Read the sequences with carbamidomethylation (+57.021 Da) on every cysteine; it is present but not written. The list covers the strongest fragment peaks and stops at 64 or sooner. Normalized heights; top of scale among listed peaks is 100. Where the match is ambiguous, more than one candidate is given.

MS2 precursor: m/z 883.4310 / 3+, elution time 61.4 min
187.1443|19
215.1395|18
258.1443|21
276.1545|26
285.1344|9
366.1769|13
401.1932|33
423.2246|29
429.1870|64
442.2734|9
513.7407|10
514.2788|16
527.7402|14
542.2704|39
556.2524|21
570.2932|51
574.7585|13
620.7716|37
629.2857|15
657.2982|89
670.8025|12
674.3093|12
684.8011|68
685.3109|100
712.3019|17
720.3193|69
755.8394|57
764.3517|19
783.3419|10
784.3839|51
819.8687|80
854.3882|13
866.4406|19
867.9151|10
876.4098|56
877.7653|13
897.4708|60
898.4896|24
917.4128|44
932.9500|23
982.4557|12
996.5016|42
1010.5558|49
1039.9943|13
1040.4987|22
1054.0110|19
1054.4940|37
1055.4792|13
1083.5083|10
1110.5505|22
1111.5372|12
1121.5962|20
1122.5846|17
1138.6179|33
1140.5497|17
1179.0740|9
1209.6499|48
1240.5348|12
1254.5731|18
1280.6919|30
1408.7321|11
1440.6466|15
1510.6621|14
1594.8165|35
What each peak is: 276.15 is y2; 423.22 is y3; 570.29 is y4; 685.31 is y5; 784.38 is y6; 897.47 is y7; 1010.56 is y8; 1138.62 is y9; 1209.65 is y10; 1280.69 is y11; 1408.73 is y12; 1594.82 is y14; 866.44 is y15++; 996.50 is y17++; 1054.01 is y18++; 1110.55 is y19++; 1179.07 is y20++; 429.19 is b4; 542.27 is b5; 657.30 is b6; 917.41 is b8; 527.74 is b9++; 556.25 is b10++; 1240.53 is b11; 620.77 is b11++; 684.80 is b12++; 720.32 is b13++; 1510.66 is b14; 755.84 is b14++; 819.87 is b15++; 876.41 is b16++; 932.95 is b17++; 1039.99 is b19++; 258.14 is y2-H2O; 1121.60 is y9-NH3; 401.19 is a4; 514.28 is a5; 877.77 is p-NH3+++; 285.13 is int. FH; 366.18 is int. HID; 712.30 is int. PYHGEQ; 1040.50 is b19++ iso1
Proposed sequence: SGFHIDPYHGEQAAQLLVDFFEK
Posterior probability: 0.99
Precursor error: +0.2 ppm; Cleavages seen: 18 of 22; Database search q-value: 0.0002

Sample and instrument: The peptides come from proteins digested with trypsin. Instrument of acquisition: Q Exactive HF.